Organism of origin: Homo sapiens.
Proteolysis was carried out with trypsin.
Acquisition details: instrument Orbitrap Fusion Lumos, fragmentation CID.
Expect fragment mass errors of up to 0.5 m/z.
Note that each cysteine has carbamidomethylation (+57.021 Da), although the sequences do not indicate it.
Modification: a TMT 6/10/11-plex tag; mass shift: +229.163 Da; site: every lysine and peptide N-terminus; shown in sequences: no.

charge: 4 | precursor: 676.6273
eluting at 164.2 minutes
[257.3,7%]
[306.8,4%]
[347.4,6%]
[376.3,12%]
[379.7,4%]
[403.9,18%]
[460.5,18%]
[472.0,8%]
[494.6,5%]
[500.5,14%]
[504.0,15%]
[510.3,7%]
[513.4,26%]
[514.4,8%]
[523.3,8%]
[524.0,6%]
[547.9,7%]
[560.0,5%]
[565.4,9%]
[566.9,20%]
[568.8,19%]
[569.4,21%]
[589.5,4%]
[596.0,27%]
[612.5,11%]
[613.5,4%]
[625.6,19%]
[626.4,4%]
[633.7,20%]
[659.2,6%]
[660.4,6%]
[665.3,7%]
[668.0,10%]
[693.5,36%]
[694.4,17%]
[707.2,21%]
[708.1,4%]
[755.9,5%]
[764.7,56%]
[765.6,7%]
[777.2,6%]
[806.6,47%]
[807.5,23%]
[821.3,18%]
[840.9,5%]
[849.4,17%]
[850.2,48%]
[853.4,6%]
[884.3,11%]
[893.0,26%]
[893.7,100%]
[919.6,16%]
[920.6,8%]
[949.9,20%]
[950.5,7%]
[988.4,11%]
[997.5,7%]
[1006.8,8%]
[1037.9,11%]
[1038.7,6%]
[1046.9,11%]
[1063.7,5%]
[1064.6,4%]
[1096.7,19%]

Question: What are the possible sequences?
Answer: YTAQLLSGLDYLHSNSVVHK 0.99

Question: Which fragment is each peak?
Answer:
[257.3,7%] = y2(2+)
[306.8,4%] = y3(2+)
[347.4,6%] = ?
[376.3,12%] = y1
[379.7,4%] = ?
[403.9,18%] = ?
[460.5,18%] = b6(2+)
[472.0,8%] = y10(3+)
[494.6,5%] = ?
[500.5,14%] = y7(2+)
[504.0,15%] = ?
[510.3,7%] = ?
[513.4,26%] = y2
[514.4,8%] = y2+i
[523.3,8%] = ?
[524.0,6%] = ?
[547.9,7%] = ?
[560.0,5%] = ?
[565.4,9%] = b3
[566.9,20%] = y13(3+)
[568.8,19%] = y8(2+)
[569.4,21%] = ?
[589.5,4%] = ?
[596.0,27%] = y14(3+)
[612.5,11%] = y3
[613.5,4%] = y3+i
[625.6,19%] = y9(2+)
[626.4,4%] = ?
[633.7,20%] = y15(3+)
[659.2,6%] = ?
[660.4,6%] = ?
[665.3,7%] = ?
[668.0,10%] = ?
[693.5,36%] = b4
[694.4,17%] = b4+i
[707.2,21%] = y10(2+)
[708.1,4%] = ?
[755.9,5%] = ?
[764.7,56%] = y11(2+)
[765.6,7%] = ?
[777.2,6%] = ?
[806.6,47%] = b5
[807.5,23%] = b5+i
[821.3,18%] = y12(2+)
[840.9,5%] = ?
[849.4,17%] = y13(2+)
[850.2,48%] = ?
[853.4,6%] = ?
[884.3,11%] = ?
[893.0,26%] = y14(2+)
[893.7,100%] = ?
[919.6,16%] = b6
[920.6,8%] = b6+i
[949.9,20%] = y15(2+)
[950.5,7%] = ?
[988.4,11%] = ?
[997.5,7%] = ?
[1006.8,8%] = b7
[1037.9,11%] = ?
[1038.7,6%] = ?
[1046.9,11%] = b17(2+)
[1063.7,5%] = b8
[1064.6,4%] = ?
[1096.7,19%] = ?

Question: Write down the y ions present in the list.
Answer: y1, y2, y3, y7, y8, y9, y10, y11, y12, y13, y14 and y15.